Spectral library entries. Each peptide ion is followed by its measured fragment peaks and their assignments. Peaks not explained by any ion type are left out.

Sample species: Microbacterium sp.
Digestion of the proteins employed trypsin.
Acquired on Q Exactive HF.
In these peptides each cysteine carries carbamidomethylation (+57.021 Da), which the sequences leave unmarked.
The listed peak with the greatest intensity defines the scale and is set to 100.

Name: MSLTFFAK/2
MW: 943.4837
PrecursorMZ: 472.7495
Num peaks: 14
84.08 6 immonium K-NH3
86.10 41 immonium L/I
104.05 100 immonium M
120.08 24 immonium F
129.10 9 y1-H2O
130.09 6 y1-NH3
147.11 8 y1
191.08 25 a2
219.08 16 b2
365.22 22 y3
396.19 5 int. TFF
512.29 6 y4
613.34 10 y5
813.45 17 y7
Reliability: 99%